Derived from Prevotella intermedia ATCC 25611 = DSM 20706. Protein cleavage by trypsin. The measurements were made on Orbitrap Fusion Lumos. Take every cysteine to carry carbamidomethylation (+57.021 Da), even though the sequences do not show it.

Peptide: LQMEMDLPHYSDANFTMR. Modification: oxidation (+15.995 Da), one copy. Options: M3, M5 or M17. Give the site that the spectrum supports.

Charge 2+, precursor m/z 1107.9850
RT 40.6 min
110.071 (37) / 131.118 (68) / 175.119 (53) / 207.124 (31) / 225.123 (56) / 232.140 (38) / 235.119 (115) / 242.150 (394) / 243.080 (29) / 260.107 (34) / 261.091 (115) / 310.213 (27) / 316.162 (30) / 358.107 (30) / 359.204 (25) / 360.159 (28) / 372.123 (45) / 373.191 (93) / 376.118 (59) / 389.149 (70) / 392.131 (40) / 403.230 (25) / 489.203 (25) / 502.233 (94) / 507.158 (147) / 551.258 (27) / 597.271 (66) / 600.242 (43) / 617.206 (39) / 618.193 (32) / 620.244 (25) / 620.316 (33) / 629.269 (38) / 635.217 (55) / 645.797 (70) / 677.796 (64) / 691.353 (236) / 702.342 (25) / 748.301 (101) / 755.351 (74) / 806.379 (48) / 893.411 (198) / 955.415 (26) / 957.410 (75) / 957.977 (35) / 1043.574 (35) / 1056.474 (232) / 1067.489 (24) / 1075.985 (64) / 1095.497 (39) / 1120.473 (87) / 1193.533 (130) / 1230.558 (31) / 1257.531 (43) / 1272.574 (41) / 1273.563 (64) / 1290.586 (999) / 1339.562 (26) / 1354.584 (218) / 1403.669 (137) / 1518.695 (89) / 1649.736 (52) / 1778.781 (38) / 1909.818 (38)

Site: M17. Peptide: LQMEMDLPHYSDANFTM(+15.99)R. Looking at b6 at 748.301, y9 at 1120.473 and y11 at 1354.584, the match is with M17, not with M5. ion(s): b4 at 502.233, b6 at 748.301 and y11 at 1354.584 | fits: M17 | does not fit: M3.

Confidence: 0.99
Ions assigned:
m/z 175.119: y1
m/z 755.351: y6
m/z 957.410: y8
m/z 1120.473: y9
m/z 1257.531: y10
m/z 629.269: y10++
m/z 1354.584: y11
m/z 677.796: y11++
m/z 242.150: b2
m/z 373.191: b3
m/z 502.233: b4
m/z 748.301: b6
m/z 1095.497: b9
m/z 359.204: y3-CH4SO
m/z 620.316: y5-CH4SO
m/z 691.353: y6-CH4SO
m/z 806.379: y7-CH4SO
m/z 893.411: y8-CH4SO
m/z 1056.474: y9-CH4SO
m/z 1193.533: y10-CH4SO
m/z 597.271: y10-CH4SO++
m/z 1290.586: y11-CH4SO
m/z 645.797: y11-CH4SO++
m/z 1403.669: y12-CH4SO
m/z 1518.695: y13-CH4SO
m/z 1649.736: y14-CH4SO
m/z 1778.781: y15-CH4SO
m/z 1909.818: y16-CH4SO
m/z 225.123: b2-NH3
m/z 1075.985: precursor-CH4SO++
m/z 358.107: int. EMD-H2O
m/z 360.159: int. MDL
m/z 376.118: int. EMD
m/z 389.149: int. QME
m/z 392.131: int. MEM
m/z 489.203: int. EMDL
m/z 507.158: int. MEMD
m/z 600.242: int. PHYSD
m/z 110.071: immonium H